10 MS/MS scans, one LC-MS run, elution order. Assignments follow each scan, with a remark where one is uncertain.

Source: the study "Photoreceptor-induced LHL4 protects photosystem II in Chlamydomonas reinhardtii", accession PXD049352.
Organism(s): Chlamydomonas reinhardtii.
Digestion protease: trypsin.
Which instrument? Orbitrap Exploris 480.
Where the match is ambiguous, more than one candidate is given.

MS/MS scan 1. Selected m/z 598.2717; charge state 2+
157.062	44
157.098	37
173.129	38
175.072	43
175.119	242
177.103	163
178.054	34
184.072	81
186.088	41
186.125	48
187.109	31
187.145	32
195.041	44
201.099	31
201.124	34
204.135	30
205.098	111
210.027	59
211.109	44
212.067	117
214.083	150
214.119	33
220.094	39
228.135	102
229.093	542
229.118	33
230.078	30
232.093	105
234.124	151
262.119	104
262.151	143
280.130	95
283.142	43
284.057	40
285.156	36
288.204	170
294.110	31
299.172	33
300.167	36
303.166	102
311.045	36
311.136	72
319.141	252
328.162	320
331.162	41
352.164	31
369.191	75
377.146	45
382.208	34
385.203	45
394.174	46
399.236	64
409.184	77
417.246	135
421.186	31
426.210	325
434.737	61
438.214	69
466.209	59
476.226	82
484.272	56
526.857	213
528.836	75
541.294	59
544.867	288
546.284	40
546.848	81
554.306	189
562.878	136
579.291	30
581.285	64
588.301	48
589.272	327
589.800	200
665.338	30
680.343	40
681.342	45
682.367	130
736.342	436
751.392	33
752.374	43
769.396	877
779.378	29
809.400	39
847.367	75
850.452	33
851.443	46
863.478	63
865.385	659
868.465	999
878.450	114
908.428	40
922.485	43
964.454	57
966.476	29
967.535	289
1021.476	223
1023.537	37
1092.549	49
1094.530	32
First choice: SSGVEFYGPN(-nh3)R (favoured, 75%)
Marked peaks: [(157.062, "b(2)-H2O"), (175.072, "b(2)"), (175.119, "y(1)"), (214.083, "b(3)-H2O"), (232.093, "b(3)"), (303.166, "a(4)"), (331.162, "b(4)"), (352.164, "y(3)-NH3"), (369.191, "y(3)"), (409.184, "y(4)-NH3"), (426.210, "y(4)"), (589.272, "y(5)"), (736.342, "y(6)"), (847.367, "y(7)-H2O"), (865.385, "y(7)"), (964.454, "y(8)"), (1021.476, "y(9)")]

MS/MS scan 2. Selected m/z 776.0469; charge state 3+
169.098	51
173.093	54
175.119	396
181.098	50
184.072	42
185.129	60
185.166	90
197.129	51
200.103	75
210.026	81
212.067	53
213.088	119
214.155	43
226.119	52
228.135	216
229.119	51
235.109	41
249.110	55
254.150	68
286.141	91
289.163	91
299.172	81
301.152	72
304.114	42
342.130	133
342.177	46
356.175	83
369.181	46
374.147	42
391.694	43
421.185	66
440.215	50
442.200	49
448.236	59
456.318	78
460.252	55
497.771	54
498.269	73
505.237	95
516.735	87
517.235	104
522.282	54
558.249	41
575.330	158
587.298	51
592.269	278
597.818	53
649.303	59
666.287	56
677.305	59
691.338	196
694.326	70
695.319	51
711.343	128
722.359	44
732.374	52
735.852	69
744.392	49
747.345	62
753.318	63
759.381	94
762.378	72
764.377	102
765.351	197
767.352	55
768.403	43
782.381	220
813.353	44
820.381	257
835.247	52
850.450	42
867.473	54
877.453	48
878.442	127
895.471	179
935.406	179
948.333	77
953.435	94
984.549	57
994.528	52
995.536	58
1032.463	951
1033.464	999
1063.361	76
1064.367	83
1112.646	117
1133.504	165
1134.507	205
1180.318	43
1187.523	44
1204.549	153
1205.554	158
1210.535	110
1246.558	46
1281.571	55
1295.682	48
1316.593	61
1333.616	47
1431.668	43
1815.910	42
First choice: NNKGSVE(-h2o)AIVQATPDEVSSENR (uncertain, 60%) or NNKGS(-h2o)VEAIVQATPDEVSSENR (outside chance, 25%)
Source protein: Chlorophyll a-b binding protein CP29 (Lhcb4, Q93WD2)
Marked peaks for the leading candidate: [(173.093, "internal-AT"), (175.119, "y(1)"), (185.129, "internal-AI"), (200.103, "internal-QA"), (212.067, "b(2)-NH3"), (213.088, "internal-PD"), (228.135, "internal-VQ"), (229.119, "internal-EV"), (289.163, "y(2)"), (299.172, "internal-VQA"), (301.152, "internal-QAT"), (304.114, "internal-SSE"), (342.130, "internal-PDE"), (356.175, "b(7)^2"), (391.694, "b(8)^2"), (448.236, "b(9)^2"), (497.771, "b(10)^2"), (505.237, "y(4)"), (516.735, "y(9)^2"), (517.235, "y(9)^2 M+1"), (558.249, "y(10)-H2O^2"), (592.269, "y(5)"), (691.338, "y(6)"), (711.343, "b(7)"), (764.377, "b(8)-H2O"), (765.351, "b(8)-NH3"), (782.381, "b(8)"), (820.381, "y(7)"), (867.473, "a(9)"), (877.453, "b(9)-H2O"), (878.442, "b(9)-NH3"), (895.471, "b(9)"), (935.406, "y(8)"), (994.528, "b(10)"), (995.536, "b(10) M+1"), (1032.463, "y(9)"), (1033.464, "y(9) M+1"), (1133.504, "y(10)"), (1134.507, "y(10) M+1"), (1187.523, "y(11)-NH3"), (1204.549, "y(11)"), (1205.554, "y(11) M+1"), (1431.668, "y(13)")]

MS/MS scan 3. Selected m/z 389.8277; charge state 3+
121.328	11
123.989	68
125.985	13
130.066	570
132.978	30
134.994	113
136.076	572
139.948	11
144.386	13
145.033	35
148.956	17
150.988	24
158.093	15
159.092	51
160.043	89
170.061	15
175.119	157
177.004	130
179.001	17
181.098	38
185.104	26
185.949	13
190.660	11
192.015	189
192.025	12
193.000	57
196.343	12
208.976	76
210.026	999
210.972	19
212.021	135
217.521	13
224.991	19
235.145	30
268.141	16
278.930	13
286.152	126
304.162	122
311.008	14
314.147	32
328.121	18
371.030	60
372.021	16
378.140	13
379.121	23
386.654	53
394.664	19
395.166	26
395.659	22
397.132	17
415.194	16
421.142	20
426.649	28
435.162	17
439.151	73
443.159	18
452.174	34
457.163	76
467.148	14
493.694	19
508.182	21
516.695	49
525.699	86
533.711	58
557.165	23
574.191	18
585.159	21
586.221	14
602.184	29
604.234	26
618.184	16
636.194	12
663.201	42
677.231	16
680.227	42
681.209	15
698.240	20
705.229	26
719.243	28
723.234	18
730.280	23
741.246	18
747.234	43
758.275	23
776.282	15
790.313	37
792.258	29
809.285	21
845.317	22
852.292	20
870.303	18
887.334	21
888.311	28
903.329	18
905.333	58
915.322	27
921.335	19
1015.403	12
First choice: VYDWFEER with an aluminium ion in place of three protons (+23.958 Da) (unlocalised) (probable, 90%)
Source protein: Cytochrome b6 (petB, Q00471)
Marked peaks: [(136.076, "Y immonium"), (158.093, "y(1)-NH3"), (159.092, "W immonium"), (175.119, "y(1)"), (235.145, "a(2)"), (286.152, "y(2)-H2O"), (304.162, "y(2)"), (386.654, "y(5)-H2O^2"), (395.659, "y(5)^2"), (439.151, "y(3)-H2O"), (457.163, "y(3)"), (525.699, "y(7)-H2O^2"), (586.221, "y(4)-H2O"), (602.184, "internal-DWFE(al)"), (604.234, "y(4)"), (790.313, "y(5)"), (887.334, "y(6)-H2O"), (888.311, "y(6)-NH3"), (905.333, "y(6)")]

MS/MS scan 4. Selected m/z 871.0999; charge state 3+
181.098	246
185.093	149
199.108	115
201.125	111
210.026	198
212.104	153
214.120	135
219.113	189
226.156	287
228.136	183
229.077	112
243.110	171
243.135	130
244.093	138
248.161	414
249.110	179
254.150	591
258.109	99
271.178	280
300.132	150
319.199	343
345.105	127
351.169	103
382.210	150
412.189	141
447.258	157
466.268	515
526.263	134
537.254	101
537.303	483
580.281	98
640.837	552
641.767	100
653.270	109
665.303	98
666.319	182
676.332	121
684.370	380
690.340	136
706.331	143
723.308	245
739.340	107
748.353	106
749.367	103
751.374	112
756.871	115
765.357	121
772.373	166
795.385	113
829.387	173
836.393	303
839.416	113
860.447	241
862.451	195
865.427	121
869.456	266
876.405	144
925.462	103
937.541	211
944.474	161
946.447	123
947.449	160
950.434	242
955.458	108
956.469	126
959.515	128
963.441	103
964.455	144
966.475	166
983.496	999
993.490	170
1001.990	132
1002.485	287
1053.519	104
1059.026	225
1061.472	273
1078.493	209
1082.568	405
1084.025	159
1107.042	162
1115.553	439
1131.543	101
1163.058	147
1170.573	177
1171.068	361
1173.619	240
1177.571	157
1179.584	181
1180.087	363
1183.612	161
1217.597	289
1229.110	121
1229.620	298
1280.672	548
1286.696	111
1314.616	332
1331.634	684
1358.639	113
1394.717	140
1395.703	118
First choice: GPVQNLDDH(cam)LANPTVNNAFAFATK (uncertain, 55%) or GPVQNLDD(cam)HLANPTVNNAFAFATK (outside chance, 20%)
Marked peaks for the leading candidate: [(181.098, "internal-PT-H2O"), (199.108, "internal-PT"), (201.125, "internal-TV"), (212.104, "internal-NP"), (214.120, "internal-VN"), (219.113, "internal-AF"), (226.156, "a(3)"), (228.136, "internal-VQ"), (243.110, "internal-QN"), (248.161, "y(2)"), (254.150, "b(3)"), (300.132, "internal-NNA"), (319.199, "y(3)"), (382.210, "b(4)"), (466.268, "y(4)"), (526.263, "internal-PTVNN"), (537.303, "y(5)"), (640.837, "y(12)^2"), (666.319, "b(12)^2"), (684.370, "y(6)"), (706.331, "b(13)-NH3^2"), (756.871, "b(14)-NH3^2"), (865.427, "precursor-NH3^3"), (869.456, "y(8)"), (944.474, "y(17)^2"), (955.458, "b(18)-H2O^2"), (964.455, "b(18)^2"), (966.475, "y(9)-NH3"), (983.496, "y(9)"), (1001.990, "y(18)^2"), (1002.485, "y(18)^2 M+1"), (1082.568, "y(10)"), (1107.042, "y(20)-NH3^2"), (1115.553, "y(20)^2"), (1170.573, "y(21)-H2O^2"), (1171.068, "y(21)-NH3^2"), (1179.584, "y(21)^2"), (1180.087, "y(21)^2 M+1"), (1183.612, "y(11)"), (1217.597, "b(11)"), (1229.110, "y(22)^2"), (1229.620, "y(22)^2 M+1"), (1280.672, "y(12)"), (1314.616, "b(12)-NH3"), (1331.634, "b(12)"), (1394.717, "y(13)")]

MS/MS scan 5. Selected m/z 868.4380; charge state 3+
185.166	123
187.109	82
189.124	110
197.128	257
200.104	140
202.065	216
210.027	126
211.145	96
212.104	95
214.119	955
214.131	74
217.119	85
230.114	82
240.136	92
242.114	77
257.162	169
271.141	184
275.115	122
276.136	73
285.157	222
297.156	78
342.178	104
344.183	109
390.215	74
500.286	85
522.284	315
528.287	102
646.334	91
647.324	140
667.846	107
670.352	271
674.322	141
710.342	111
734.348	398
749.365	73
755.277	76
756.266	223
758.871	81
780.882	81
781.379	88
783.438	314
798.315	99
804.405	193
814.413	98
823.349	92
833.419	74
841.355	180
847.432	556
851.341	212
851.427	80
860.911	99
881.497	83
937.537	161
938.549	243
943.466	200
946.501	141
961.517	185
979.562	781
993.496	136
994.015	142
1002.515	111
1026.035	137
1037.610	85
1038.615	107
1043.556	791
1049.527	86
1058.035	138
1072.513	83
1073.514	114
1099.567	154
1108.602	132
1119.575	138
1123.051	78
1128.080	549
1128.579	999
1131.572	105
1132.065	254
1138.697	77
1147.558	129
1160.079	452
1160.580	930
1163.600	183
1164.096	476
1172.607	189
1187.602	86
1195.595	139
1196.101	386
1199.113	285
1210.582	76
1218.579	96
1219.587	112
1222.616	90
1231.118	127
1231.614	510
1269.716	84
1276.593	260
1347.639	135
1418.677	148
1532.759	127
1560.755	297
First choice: AAAAGFEKGIDRFD(-h2o)EPVLSM(ox)RPLD (uncertain, 50%) or AAAAGFE(-h2o)KGIDRFDEPVLSM(ox)RPLD (outside chance, 25%) or AAAAGFEKGID(-h2o)RFDEPVLSM(ox)RPLD (outside chance, 5%)
Source protein: Photosystem II CP43 reaction center protein (psbC, P10898)
Marked peaks for the leading candidate: [(200.104, "internal-AAG"), (214.119, "b(3)"), (257.162, "a(4)"), (271.141, "internal-AAAG"), (276.136, "internal-AGF"), (285.157, "b(4)"), (342.178, "b(5)"), (344.183, "y(3)"), (500.286, "y(4)"), (522.284, "y(9)^2"), (647.324, "y(5)"), (667.846, "b(13)^2"), (670.352, "y(6)-CH4SO"), (734.348, "y(6)"), (780.882, "b(15)^2"), (781.379, "b(15)^2 M+1"), (783.438, "y(7)-CH4SO"), (847.432, "y(7)"), (946.501, "y(8)"), (961.517, "y(17)-CH4SO^2"), (979.562, "y(9)-CH4SO"), (993.496, "y(17)^2"), (1026.035, "y(18)-CH4SO^2"), (1043.556, "y(9)"), (1049.527, "y(18)-NH3^2"), (1058.035, "y(18)^2"), (1099.567, "y(19)-CH4SO^2"), (1108.602, "y(10)-CH4SO"), (1123.051, "y(19)-NH3^2"), (1128.080, "y(20)-CH4SO^2"), (1128.579, "y(20)-CH4SO^2 M+1"), (1131.572, "y(19)^2"), (1132.065, "y(19)^2 M+1"), (1160.079, "y(20)^2"), (1160.580, "y(20)^2 M+1"), (1163.600, "y(21)-CH4SO^2"), (1164.096, "y(21)-CH4SO^2 M+1"), (1172.607, "y(10)"), (1187.602, "b(12)"), (1195.595, "y(21)^2"), (1196.101, "y(21)^2 M+1"), (1199.113, "y(22)-CH4SO^2"), (1222.616, "y(22)-NH3^2"), (1231.118, "y(22)^2"), (1532.759, "a(15)"), (1560.755, "b(15)")]

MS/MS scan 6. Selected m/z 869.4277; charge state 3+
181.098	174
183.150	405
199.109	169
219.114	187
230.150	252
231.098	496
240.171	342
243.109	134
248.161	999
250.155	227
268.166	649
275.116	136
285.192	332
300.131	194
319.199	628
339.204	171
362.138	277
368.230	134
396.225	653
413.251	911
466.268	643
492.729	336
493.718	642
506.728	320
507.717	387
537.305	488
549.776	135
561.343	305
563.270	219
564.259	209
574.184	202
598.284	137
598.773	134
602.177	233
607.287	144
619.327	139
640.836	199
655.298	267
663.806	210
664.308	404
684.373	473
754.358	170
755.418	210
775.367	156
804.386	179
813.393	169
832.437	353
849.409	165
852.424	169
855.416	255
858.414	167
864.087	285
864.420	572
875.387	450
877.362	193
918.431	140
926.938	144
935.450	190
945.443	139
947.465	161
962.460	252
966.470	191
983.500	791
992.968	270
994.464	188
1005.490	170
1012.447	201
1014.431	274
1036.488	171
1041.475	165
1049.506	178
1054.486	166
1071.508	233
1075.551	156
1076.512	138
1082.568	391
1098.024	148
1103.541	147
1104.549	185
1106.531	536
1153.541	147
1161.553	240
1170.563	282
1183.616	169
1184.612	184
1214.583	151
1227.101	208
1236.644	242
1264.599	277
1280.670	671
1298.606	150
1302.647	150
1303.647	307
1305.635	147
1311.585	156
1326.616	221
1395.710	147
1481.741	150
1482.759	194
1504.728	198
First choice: GPIQNLDDHLSNPTVNNAFAFATK plus a sodium ion in place of a proton (+21.982 Da), site not determined (probable, 90%)
Marked peaks: [(230.150, "y(2)-H2O"), (240.171, "a(3)"), (248.161, "y(2)"), (250.155, "b(3)-H2O"), (268.166, "b(3)"), (300.131, "internal-NNA"), (319.199, "y(3)"), (339.204, "internal-PIQ"), (368.230, "a(4)"), (396.225, "b(4)"), (466.268, "y(4)"), (506.728, "b(9)^2"), (537.305, "y(5)"), (563.270, "b(10)^2"), (640.836, "y(12)^2"), (655.298, "b(12)-NH3^2"), (663.806, "b(12)^2"), (684.373, "y(6)"), (755.418, "y(7)"), (852.424, "y(8)-NH3"), (875.387, "b(8)"), (966.470, "y(9)-NH3"), (983.500, "y(9)"), (1012.447, "b(9)"), (1082.568, "y(10)"), (1161.553, "y(21)-NH3^2"), (1183.616, "y(11)"), (1184.612, "y(11) M+1"), (1280.670, "y(12)"), (1298.606, "a(12)"), (1326.616, "b(12)"), (1481.741, "y(14)")]

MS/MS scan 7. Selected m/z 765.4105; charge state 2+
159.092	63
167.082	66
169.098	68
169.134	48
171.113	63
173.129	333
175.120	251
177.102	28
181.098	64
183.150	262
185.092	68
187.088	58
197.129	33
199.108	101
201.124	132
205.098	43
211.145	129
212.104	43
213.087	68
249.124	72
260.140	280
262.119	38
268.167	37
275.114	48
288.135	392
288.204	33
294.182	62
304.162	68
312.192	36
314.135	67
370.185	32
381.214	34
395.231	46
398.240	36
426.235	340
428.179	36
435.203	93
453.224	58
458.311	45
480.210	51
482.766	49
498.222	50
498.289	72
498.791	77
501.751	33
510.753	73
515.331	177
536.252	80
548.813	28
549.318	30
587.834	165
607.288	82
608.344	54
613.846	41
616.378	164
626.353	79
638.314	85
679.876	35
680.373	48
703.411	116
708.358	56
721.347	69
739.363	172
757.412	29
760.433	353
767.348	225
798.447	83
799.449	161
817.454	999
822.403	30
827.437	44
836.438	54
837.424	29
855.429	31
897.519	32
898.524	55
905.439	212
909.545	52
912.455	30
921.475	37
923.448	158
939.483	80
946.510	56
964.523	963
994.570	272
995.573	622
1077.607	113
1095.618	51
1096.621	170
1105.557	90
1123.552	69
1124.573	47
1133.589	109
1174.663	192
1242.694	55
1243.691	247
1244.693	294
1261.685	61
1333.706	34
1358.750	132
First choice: TWFTPVGKVLD(-h2o)ER (favoured, 70%)
Marked peaks: [(159.092, "W immonium"), (175.120, "y(1)"), (260.140, "a(2)"), (288.135, "b(2)"), (304.162, "y(2)"), (435.203, "b(3)"), (536.252, "b(4)"), (798.447, "y(7)"), (897.519, "y(8)"), (994.570, "y(9)"), (1077.607, "y(10)-H2O"), (1095.618, "y(10)"), (1242.694, "y(11)")]

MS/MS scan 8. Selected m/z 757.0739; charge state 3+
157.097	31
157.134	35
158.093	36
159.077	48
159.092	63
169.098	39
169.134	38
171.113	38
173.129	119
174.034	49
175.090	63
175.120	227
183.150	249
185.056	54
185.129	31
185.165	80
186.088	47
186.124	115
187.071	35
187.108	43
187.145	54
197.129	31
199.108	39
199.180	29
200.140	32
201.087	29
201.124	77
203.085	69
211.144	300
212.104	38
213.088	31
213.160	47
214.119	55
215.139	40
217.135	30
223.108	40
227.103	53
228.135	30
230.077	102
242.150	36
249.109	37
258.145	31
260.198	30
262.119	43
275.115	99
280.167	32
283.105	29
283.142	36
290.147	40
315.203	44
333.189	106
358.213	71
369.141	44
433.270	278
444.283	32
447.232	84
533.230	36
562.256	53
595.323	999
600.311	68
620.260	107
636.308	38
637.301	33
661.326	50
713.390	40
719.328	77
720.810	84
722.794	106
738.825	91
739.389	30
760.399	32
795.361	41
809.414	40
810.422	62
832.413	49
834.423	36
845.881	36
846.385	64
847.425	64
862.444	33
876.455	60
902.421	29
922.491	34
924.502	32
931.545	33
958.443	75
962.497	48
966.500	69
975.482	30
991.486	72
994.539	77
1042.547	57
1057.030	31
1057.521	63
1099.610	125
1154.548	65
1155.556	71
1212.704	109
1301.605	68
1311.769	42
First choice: DNTGDVDKLVLEAE(-h2o)TILKSAR (outside chance, 15%) or DNTGDVDKLVLE(-h2o)AETILKSAR (outside chance, 15%) or DNTGDVDKLVLEAET(-h2o)ILKSAR (outside chance, 5%)
Marked peaks for the leading candidate: [(158.093, "y(1)-NH3"), (175.120, "y(1)"), (230.077, "b(2)"), (333.189, "y(3)"), (958.443, "b(9)"), (1057.521, "b(10)"), (1099.610, "y(10)"), (1212.704, "y(11)"), (1311.769, "y(12)")]

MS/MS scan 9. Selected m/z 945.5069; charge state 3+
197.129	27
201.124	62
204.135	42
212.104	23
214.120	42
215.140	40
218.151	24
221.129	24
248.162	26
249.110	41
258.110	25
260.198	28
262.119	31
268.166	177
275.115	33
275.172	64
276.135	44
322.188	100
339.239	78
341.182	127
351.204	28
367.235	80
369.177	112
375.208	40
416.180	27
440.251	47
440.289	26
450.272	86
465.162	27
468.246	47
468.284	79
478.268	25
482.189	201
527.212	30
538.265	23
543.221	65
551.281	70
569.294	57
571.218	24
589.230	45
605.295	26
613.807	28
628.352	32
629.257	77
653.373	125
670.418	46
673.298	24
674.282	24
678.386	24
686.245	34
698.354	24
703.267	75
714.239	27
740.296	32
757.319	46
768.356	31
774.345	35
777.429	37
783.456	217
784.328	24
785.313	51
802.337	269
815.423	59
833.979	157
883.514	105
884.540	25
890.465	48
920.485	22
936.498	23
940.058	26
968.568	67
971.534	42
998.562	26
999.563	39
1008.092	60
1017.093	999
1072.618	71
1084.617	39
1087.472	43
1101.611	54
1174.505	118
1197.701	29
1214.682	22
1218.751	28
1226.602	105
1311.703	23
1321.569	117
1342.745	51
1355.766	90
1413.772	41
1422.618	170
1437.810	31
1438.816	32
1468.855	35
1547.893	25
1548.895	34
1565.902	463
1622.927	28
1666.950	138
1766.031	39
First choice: VNSDFQE(-h2o)PGLVTPLGTLLRPLNSEAGK (probable, 90%)
Cleavages seen: 18 of 26
Source protein: Photosystem II reaction center protein H (psbH, P22666)
Order not fixed by the main ion series: V1-N2, S3-D4, F5-Q6, G15-T16, P20-L21, N22-E24, G26-K27
Marked peaks: [(197.129, "internal-TL-H2O"), (201.124, "internal-VT"), (204.135, "y(2)"), (214.120, "b(2)"), (215.140, "internal-TL"), (258.110, "internal-EAG"), (268.166, "internal-PGL"), (275.172, "y(3)"), (276.135, "internal-FQ"), (367.235, "internal-PGLV"), (416.180, "b(4)"), (468.284, "internal-PGLVT"), (605.295, "y(6)"), (673.298, "b(6)-H2O"), (674.282, "b(6)-NH3"), (678.386, "y(13)^2"), (774.345, "a(7)"), (783.456, "y(15)^2"), (784.328, "b(7)-H2O"), (785.313, "b(7)-NH3"), (802.337, "b(7)"), (815.423, "y(8)"), (833.979, "y(16)^2"), (883.514, "y(17)^2"), (940.058, "y(18)^2"), (968.568, "y(19)^2"), (971.534, "y(9)"), (1008.092, "y(20)-H2O^2"), (1017.093, "y(20)^2"), (1072.618, "y(21)^2"), (1084.617, "y(10)"), (1197.701, "y(11)"), (1355.766, "y(13)"), (1468.855, "y(14)"), (1547.893, "y(15)-H2O"), (1548.895, "y(15)-NH3"), (1565.902, "y(15)"), (1666.950, "y(16)"), (1766.031, "y(17)")]

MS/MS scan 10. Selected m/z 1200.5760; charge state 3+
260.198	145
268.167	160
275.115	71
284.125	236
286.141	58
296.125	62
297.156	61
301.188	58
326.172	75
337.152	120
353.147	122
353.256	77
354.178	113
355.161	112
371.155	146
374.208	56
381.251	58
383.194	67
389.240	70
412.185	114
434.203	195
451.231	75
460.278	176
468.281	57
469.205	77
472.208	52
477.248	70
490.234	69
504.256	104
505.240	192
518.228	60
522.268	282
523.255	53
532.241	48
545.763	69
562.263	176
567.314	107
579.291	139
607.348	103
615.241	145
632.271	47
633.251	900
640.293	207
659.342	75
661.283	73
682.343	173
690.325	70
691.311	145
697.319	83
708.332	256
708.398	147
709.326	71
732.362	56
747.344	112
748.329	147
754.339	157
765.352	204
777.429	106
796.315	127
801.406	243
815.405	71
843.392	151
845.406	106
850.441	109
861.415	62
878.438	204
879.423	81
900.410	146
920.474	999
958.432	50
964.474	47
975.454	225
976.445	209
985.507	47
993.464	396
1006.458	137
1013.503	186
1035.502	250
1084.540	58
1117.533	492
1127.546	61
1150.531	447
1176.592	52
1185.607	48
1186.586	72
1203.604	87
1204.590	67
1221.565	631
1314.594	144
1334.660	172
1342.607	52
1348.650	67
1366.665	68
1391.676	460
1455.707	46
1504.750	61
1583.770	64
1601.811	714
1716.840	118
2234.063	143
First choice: no confident match